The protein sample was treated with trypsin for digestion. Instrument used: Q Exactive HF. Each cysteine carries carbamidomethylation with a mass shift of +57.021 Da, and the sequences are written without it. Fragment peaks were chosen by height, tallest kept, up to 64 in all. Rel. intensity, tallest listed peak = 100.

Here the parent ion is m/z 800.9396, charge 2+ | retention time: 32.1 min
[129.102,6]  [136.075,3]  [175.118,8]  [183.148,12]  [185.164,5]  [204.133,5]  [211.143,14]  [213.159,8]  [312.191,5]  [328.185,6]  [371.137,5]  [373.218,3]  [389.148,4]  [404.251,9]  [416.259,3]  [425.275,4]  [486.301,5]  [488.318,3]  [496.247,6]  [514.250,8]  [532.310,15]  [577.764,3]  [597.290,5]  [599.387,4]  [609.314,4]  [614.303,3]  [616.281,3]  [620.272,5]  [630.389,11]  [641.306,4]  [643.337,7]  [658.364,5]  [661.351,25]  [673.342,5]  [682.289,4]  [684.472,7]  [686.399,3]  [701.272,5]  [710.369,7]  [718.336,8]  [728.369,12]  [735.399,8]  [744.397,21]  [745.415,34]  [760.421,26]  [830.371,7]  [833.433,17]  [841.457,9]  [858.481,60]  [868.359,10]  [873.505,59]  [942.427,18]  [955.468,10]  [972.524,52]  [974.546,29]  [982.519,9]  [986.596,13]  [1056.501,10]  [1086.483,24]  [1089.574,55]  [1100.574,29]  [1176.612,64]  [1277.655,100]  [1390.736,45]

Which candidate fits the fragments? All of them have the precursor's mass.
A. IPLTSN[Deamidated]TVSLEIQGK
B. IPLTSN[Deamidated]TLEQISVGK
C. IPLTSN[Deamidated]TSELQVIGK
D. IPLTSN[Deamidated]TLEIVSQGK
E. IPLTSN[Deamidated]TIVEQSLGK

E
Matched b and y ions per candidate: 11 for A, 13 for B, 11 for C, 13 for D and 16 for E.

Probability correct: 99%
Interpreted peaks:
- y2, 204.133
- y4, 404.251
- y5, 532.310
- y6, 661.351
- y7, 760.421
- y8, 873.505
- y9, 974.546
- y10, 1089.574
- y11, 1176.612
- y12, 1277.655
- y13, 1390.736
- y14(2+), 744.397
- b2, 211.143
- b4, 425.275
- b7, 728.369
- b8, 841.457
- y1-H2O, 129.102
- y6-H2O, 643.337
- y14-H2O(2+), 735.399
- b6-H2O, 609.314
- b7-H2O, 710.369
- a2, 183.148
- internal-IV-CO, 185.164
- internal-IV, 213.159
- internal-PLT, 312.191
- internal-PLTSN[Deamidated], 514.250